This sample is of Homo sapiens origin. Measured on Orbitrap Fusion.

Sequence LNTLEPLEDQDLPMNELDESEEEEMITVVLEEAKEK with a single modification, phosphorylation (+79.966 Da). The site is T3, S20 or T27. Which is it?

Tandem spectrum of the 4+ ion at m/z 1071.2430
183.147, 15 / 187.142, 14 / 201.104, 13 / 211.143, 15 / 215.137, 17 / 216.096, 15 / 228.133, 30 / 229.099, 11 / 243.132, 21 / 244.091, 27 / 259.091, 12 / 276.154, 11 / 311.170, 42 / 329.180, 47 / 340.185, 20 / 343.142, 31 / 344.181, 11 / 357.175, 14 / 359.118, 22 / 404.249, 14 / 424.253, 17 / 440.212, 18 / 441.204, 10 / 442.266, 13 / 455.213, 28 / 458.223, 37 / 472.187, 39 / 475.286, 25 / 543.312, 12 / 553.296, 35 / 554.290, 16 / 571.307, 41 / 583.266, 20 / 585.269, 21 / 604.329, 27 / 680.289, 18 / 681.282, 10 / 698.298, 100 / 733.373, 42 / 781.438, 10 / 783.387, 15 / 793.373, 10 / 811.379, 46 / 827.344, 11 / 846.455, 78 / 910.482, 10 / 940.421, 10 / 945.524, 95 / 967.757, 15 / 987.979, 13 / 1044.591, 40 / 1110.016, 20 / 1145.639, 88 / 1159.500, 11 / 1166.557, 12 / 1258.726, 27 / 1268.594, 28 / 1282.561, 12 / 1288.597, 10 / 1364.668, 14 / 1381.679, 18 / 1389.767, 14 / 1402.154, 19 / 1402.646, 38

Putting the modification on S20 matches y10 at 1145.639, y11 at 1258.726 and y12 at 1389.767; putting it on T27 does not. Evidence: b3 at 329.180, b5 at 571.307 and b11 at 1268.594. Fits S20. Does not fit T3. Position of the modification: S20. Written out: LNTLEPLEDQDLPMNELDES(ph)EEEEMITVVLEEAKEK.

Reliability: secure
Peak identities:
698.298 → int PLEDQD
945.524 → y8
1145.639 → y10
846.455 → y7
329.180 → b3
311.170 → b3-H2O
733.373 → y6
571.307 → b5
1044.591 → y9
472.187 → int PMNE
1402.646 → y24-H3PO4²⁺ iso1
458.223 → int NTLE
553.296 → b5-H2O
343.142 → int PMN
228.133 → b2
455.213 → int PLED
1268.594 → b11
244.091 → int DQ
604.329 → y5
1258.726 → y11
475.286 → y4
359.118 → int DQD
243.132 → int LE
585.269 → int PMNEL
340.185 → int LEP
583.266 → int PLEDQ
1110.016 → y19-H3PO4²⁺
1402.154 → y24-H3PO4²⁺
1381.679 → b12
215.137 → int TL
424.253 → b4-H2O
554.290 → b5-H2O iso1
216.096 → int NT
211.143 → int PL
183.147 → int PL-CO
967.757 → y24³⁺
187.142 → int TL-CO
404.249 → y3
1364.668 → b12-NH3
1389.767 → y12
357.175 → int QDL
201.104 → int PM-CO
987.979 → y17-H3PO4²⁺
442.266 → b4
1166.557 → y20-H3PO4²⁺
543.312 → a5
259.091 → int EE
229.099 → int PM
276.154 → y2
344.181 → int TLE
781.438 → b7
910.482 → b8